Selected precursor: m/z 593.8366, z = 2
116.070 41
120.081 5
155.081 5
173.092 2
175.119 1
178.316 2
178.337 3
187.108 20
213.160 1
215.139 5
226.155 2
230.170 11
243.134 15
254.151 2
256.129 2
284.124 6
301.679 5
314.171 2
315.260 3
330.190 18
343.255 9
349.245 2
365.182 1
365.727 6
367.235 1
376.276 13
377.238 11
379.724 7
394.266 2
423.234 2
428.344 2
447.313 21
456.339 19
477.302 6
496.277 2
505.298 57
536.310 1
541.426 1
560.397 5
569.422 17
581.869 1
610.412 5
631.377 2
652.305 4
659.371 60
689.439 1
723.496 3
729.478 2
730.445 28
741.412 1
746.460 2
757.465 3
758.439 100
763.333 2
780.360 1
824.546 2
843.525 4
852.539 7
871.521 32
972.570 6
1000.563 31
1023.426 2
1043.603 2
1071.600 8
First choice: [TMT6plex]-FQPGVLEAP - 0.99
Formula: C53[13C]4H88N11[15N]O15 | Monoisotopic mass: 1185.6597 Da | Error: -0.9 ppm | Matched intensity: 71% | Bonds covered: 7 of 8 | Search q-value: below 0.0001 | Protein: Mitogen-activated protein kinase 3 (MAPK3, P27361) | Measured neutral mass: 1185.659 Da
Matched peaks:
| m/z | ion |
|---|---|
| 116.07 | y1 |
| 120.08 | F immonium |
| 155.08 | internal PG |
| 187.11 | y2 |
| 213.16 | internal VL |
| 215.14 | internal LE-CO |
| 230.17 | tag ion |
| 243.13 | internal LE |
| 254.15 | internal PGV |
| 314.17 | internal LEA |
| 349.25 | a1 |
| 367.24 | internal PGVL |
| 377.24 | b1 |
| 477.30 | a2 |
| 496.28 | internal PGVLE |
| 505.30 | b2 |
| 631.38 | a4 |
| 659.37 | b4 |
| 730.45 | a5 |
| 741.41 | b5-NH3 |
| 758.44 | b5 |
| 843.53 | a6 |
| 871.52 | b6 |
| 972.57 | a7 |
| 1000.56 | b7 |
| 1043.60 | a8 |
| 1071.60 | b8 |

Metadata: The sample material stems from Homo sapiens. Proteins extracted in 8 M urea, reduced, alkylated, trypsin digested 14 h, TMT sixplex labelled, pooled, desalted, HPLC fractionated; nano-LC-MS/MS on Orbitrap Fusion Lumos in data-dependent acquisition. Sample conditions: material: cultured cells. Proteolysis: trypsin. MS2 spectra: HCD, acquired on Orbitrap Fusion Lumos.